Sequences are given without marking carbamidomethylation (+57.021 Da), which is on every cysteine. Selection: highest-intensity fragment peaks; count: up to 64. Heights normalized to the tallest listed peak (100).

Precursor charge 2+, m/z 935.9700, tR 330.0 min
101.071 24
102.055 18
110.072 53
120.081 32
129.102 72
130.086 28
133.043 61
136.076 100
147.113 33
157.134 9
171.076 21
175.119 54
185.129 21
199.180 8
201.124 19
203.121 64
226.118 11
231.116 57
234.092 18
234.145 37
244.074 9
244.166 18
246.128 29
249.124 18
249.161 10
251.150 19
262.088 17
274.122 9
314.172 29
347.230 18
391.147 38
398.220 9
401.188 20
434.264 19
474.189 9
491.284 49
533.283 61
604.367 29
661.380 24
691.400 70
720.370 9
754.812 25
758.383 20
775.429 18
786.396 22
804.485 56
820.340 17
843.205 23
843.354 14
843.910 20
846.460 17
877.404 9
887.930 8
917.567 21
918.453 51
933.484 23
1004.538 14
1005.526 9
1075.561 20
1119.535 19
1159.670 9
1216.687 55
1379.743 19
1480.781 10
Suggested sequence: MVCTYGNQILSLGSLSK [99%]
PTMs: only the fixed ones
Chemical formula: C80H135N21O26S2
Cleavages seen: 14 of 16
Source protein: Ran-binding protein 17 (RANBP17, Q9H2T7)
Location: 803-819
Organism: Homo sapiens
Neutral mass: 1869.925 Da
Order not fixed by the main ion series: M1-V2, N7-Q8
Peak assignments:
Imm-Q	101.07
y(1)-H2O	129.10
y(1)-NH3	130.09
Imm-C(cam)	133.04
Imm-Y	136.08
y(1)	147.11
internal LS	201.12
a(2)	203.12
b(2)	231.12
internal CT-CO	234.09
y(2)	234.15
internal CT-H2O	244.07
internal CT	262.09
y(3)	347.23
b(3)	391.15
y(4)	434.26
b(4)-H2O	474.19
y(5)	491.28
y(6)	604.37
y(7)	691.40
y(8)	804.49
y(9)	917.57
y(11)	1159.67
y(12)	1216.69
y(13)	1379.74

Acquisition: The sample comes from Homo sapiens. Experimental condition: material: ejaculated spermatozoa. The digest was prepared with trypsin. Fragmentation method: HCD.